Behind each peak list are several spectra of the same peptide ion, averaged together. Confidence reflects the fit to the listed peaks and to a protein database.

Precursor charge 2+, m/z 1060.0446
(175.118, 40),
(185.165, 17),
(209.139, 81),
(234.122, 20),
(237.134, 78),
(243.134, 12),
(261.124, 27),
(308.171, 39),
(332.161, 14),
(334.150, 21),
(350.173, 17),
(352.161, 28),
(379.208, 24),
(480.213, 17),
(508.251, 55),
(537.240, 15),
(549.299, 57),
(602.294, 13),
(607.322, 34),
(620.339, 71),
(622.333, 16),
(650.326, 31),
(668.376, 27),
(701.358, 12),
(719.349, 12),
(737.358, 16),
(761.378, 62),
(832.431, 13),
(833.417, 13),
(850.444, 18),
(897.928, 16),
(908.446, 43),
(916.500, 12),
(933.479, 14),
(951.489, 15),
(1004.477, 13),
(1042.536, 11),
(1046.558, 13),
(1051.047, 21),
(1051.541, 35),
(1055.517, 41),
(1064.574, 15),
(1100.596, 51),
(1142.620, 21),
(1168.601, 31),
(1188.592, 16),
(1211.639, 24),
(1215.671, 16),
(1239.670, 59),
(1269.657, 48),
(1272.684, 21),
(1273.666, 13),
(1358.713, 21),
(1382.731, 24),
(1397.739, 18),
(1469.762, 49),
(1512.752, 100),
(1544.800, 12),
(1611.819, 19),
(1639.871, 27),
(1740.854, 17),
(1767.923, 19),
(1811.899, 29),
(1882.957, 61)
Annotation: 175.118 (y1), 209.139 (a2), 237.134 (b2), 334.150 (b3-H2O), 352.161 (b3), 537.240 (b5), 549.299 (y5), 622.333 (a6), 650.326 (b6), 719.349 (b7-H2O), 737.358 (b7), 761.378 (y7), 832.431 (b8-H2O), 833.417 (b8-NH3), 850.444 (b8), 908.446 (y8), 933.479 (b9-H2O), 951.489 (b9), 1046.558 (b10-H2O), 1051.047 (p-H2O^2+), 1051.541 (p-NH3^2+), 1055.517 (y9), 1064.574 (b10), 1168.601 (y10), 1211.639 (b11), 1269.657 (y11), 1358.713 (b12), 1382.731 (y12), 1469.762 (y13), 1639.871 (y15), 1767.923 (y16), 1882.957 (y17)
Proposed sequence: HVDQGLSLTLFFPDTATTR
Reliability: 99%
Theoretical neutral mass: 2118.0746 Da
Cleavages seen: 13 of 18
Species: Escherichia coli

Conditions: Taxonomy: Escherichia coli. The method of fragmentation was HCD.